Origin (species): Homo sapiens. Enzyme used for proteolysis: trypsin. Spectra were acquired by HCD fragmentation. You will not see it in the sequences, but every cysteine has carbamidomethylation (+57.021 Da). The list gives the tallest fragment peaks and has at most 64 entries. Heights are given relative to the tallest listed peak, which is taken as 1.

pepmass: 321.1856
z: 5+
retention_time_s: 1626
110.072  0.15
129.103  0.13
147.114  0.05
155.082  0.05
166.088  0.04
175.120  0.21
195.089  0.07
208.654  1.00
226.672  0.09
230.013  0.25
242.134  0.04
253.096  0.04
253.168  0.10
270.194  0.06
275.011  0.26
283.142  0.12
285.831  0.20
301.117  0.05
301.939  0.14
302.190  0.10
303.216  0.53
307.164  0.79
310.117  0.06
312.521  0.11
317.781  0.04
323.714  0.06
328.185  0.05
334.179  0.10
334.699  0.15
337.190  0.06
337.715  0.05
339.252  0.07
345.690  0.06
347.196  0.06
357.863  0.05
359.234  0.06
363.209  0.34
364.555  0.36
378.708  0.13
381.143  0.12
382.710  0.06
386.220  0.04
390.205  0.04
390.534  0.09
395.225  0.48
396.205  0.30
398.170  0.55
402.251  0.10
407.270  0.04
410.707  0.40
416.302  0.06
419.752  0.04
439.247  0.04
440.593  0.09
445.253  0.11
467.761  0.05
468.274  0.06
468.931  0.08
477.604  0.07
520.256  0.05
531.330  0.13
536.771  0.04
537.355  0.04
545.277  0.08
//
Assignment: PGQDIRPIGHDIKR (confidence 0.99)
Formula: C69H116N24O20
Precursor mass error: +7.4 ppm
Protein match: Gephyrin (GPHN, Q9NQX3)
Location: 453-466
Taxon: Homo sapiens
Peak labels: 110.072 immonium H | 155.082 b2 | 175.120 y1 | 195.089 int GH | 208.654 y3²⁺ | 253.096 int HD | 270.194 int IR | 283.142 b3 | 301.117 int GQD | 303.216 y2 | 310.117 int GHD | 312.521 y8³⁺ | 317.781 p-NH3⁵⁺ | 334.179 b6²⁺ | 334.699 y5²⁺ | 357.863 b10³⁺ | 363.209 y6²⁺ | 364.555 y9³⁺ | 381.143 b4-NH3 | 382.710 b7²⁺ | 396.205 b11³⁺ | 398.170 b4 | 402.251 y10³⁺ | 416.302 y3 | 419.752 y7²⁺ | 439.247 b8²⁺ | 440.593 y11³⁺ | 467.761 b9²⁺ | 468.274 y8²⁺ | 520.256 int PIGHD | 531.330 y4